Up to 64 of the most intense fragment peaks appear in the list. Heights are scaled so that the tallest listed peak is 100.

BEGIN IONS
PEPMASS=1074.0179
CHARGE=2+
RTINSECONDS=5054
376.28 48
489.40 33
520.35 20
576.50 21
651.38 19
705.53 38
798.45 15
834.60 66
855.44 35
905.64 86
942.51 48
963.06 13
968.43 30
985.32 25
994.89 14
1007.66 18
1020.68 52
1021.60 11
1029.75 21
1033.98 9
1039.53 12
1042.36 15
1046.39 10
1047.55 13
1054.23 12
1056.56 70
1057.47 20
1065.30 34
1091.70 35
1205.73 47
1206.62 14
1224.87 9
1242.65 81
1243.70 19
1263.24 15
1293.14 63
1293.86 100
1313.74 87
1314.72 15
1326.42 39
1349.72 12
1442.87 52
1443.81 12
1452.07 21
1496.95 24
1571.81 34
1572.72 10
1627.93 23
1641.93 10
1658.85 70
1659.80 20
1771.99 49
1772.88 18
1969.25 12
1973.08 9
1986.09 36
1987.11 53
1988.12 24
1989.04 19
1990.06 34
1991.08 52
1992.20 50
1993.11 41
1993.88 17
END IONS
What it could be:
1. (tmtpro)-ALSEEAWNSGFMGNSSR, probability 0.99
Modifications: a TMTpro tag on the N-terminus; Formula: C85[13C]7H140N24[15N]2O31S; Monoisotopic mass: 2146.0074 Da; Error: +6.4 ppm; Explained intensity: 59%; Protein's organism: Homo sapiens; Measured neutral mass: 2146.021 Da; Residues whose order the peaks leave open: G13-S16
Peak annotations: 376.28: b1; 489.40: b2; 520.35: y5; 576.50: b3; 651.38: y6; 705.53: b4; 798.45: y7; 834.60: b5; 855.44: y8; 905.64: b6; 942.51: y9; 1039.53: y10-NH3; 1056.56: y10; 1057.47: y10 iso1; 1065.30: prec-H2O++; 1091.70: b7; 1205.73: b8; 1206.62: b8 iso1; 1242.65: y11; 1243.70: y11 iso1; 1313.74: y12; 1314.72: y12 iso1; 1349.72: b10; 1442.87: y13; 1443.81: y13 iso1; 1496.95: b11; 1571.81: y14; 1572.72: y14 iso1; 1627.93: b12; 1658.85: y15; 1659.80: y15 iso1; 1771.99: y16; 1772.88: y16 iso1; 1973.08: b16

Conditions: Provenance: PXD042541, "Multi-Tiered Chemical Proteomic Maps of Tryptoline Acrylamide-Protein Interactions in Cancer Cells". Source organism: Homo sapiens. Conditions of this sample: strain: Ramos; material: cells. The proteins underwent trypsin digestion. Which fragmentation method? CID. MS2 resolution: low (0.5 m/z tolerance).